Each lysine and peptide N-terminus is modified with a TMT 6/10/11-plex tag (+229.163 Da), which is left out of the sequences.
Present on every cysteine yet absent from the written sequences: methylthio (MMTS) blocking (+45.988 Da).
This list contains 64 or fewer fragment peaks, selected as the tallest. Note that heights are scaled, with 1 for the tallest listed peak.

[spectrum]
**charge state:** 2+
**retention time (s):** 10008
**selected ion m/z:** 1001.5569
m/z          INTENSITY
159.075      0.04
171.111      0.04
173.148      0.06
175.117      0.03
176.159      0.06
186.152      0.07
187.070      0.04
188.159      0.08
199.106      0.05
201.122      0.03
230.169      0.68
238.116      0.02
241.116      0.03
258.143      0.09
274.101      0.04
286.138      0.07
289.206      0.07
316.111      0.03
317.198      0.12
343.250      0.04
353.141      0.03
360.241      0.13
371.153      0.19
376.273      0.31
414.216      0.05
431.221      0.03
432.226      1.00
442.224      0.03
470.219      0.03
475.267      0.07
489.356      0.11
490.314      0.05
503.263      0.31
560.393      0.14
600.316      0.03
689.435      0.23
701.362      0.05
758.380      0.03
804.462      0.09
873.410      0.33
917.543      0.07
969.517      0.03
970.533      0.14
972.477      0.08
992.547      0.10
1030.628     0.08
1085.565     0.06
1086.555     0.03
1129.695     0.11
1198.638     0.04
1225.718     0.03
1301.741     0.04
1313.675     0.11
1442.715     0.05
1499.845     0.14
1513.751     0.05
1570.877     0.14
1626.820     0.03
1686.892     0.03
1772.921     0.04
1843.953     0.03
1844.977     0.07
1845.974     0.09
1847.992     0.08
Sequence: SDAPTGDVLLDEALK
ID confidence: high, 99%
Could also be: none found
Explained intensity: 78% | Backbone bonds with an ion: 14 of 14 | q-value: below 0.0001 | Measured neutral mass: 2001.099 Da | Residues the ladder does not order: none
Assignments: y1 at 376.273; y2 at 489.356; y3 at 560.393; y4 at 689.435; y5 at 804.462; y6 at 917.543; y7 at 1030.628; y8 at 1129.695; y10 at 1301.741; y12 at 1499.845; y13 at 1570.877; b1 at 317.198; b2 at 432.226; b3 at 503.263; b4 at 600.316; b5 at 701.362; b6 at 758.380; b7 at 873.410; b8 at 972.477; b9 at 1085.565; b10 at 1198.638; b11 at 1313.675; b12 at 1442.715; b13 at 1513.751; b14 at 1626.820; b2-H2O at 414.216; a1 at 289.206; a3 at 475.267; precursor-H2O²⁺ at 992.547; internal TG at 159.075; internal PT-CO at 171.111; internal DA at 187.070; internal PT at 199.106; internal TGD at 274.101; internal DEA at 316.111; internal PTGD at 371.153; internal PTGDV at 470.219; cleaved tag at 230.169

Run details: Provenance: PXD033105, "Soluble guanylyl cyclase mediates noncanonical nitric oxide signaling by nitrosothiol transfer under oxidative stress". The study covers Mus musculus and Rattus norvegicus. Digestion: trypsin. The experiment used Q Exactive HF as its mass spectrometer.